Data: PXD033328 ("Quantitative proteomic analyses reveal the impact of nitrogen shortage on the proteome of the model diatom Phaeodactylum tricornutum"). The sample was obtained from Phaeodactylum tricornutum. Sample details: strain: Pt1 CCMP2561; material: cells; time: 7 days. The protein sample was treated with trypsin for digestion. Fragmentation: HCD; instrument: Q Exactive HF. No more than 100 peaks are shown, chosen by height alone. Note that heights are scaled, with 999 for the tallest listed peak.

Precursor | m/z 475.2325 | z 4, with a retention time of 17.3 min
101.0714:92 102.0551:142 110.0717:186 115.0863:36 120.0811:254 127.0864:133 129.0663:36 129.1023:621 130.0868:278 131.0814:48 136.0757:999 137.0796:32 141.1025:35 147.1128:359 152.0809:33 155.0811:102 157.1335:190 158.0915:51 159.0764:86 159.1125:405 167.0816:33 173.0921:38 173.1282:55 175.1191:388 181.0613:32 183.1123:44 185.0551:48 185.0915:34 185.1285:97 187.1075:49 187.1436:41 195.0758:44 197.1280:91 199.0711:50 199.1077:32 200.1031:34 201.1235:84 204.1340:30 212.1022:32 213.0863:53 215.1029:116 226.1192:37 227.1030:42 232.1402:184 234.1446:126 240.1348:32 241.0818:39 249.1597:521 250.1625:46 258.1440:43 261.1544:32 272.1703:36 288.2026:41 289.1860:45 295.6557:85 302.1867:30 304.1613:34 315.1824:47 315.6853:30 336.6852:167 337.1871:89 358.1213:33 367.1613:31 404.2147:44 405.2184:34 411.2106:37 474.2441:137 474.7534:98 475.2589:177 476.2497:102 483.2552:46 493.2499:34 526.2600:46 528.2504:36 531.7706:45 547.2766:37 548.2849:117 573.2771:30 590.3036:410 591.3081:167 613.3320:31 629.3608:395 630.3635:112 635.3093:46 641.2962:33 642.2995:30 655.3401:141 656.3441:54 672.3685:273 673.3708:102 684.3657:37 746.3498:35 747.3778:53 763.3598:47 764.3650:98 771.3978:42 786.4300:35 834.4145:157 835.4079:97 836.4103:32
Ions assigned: y1 (147.1128); y2 (234.1446); y5 (613.3320); y6 (684.3657); y9²⁺ (528.2504); b2 (200.1031); b15²⁺ (764.3650); y1-H2O (129.1023); y1-NH3 (130.0868); b7-H2O (641.2962); a1 (101.0714); imm(E) (102.0551); imm(H) (110.0717)
ID: QASETAALASM(ox)HAIEHSK
Match confidence: very likely, 90%
Mods: oxidation on M11
Formula: C78H128N24O29S
Calculated mass: 1896.9000 Da
Share of listed intensity explained: 19%
Bonds covered: 7 of 17
Protein's organism: Phaeodactylum tricornutum